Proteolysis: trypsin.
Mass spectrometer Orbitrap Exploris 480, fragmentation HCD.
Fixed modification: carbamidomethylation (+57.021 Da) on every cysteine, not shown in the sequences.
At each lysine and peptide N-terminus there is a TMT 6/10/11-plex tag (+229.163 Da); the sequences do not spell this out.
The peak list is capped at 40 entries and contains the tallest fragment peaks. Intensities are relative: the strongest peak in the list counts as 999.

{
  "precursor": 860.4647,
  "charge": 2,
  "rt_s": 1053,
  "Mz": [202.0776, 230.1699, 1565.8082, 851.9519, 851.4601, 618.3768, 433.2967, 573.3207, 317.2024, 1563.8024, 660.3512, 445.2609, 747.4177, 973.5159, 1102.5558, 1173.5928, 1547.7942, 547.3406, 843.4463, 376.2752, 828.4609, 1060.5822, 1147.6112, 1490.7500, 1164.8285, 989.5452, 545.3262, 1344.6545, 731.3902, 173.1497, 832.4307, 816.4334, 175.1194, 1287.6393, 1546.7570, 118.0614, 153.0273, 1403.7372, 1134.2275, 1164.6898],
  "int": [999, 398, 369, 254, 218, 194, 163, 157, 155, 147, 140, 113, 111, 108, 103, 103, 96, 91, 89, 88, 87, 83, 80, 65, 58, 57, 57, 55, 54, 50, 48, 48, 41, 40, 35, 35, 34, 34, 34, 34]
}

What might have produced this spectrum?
{"SQQSAEIEANGK": "confident"}

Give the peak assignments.
230.1699 = tag ion, 317.2024 = b1, 376.2752 = y1, 433.2967 = y2, 445.2609 = b2, 545.3262 = a3, 547.3406 = y3, 573.3207 = b3, 618.3768 = y4, 660.3512 = b4, 731.3902 = b5, 747.4177 = y5, 851.4601 = parent-H2O 2+, 851.9519 = parent-NH3 2+, 973.5159 = b7, 989.5452 = y7, 1060.5822 = y8, 1102.5558 = b8, 1147.6112 = y9, 1173.5928 = b9, 1287.6393 = b10, 1344.6545 = b11, 1403.7372 = y11

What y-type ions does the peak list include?
y1, y2, y3, y4, y5, y7, y8, y9 and y11.

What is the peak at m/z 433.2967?
Peak at m/z 433.2967, assigned y2: the last 2 residues (GK), charge 1+.

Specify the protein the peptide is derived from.
2-amino-3-ketobutyrate coenzyme A ligase (kbl, A0A0N1KTB3, Chryseobacterium indologenes), residues 31 to 42 (other genes whose proteins hold it: 1).

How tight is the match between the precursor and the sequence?
The calculated m/z comes out at 860.4675, for an error of -3.3 ppm.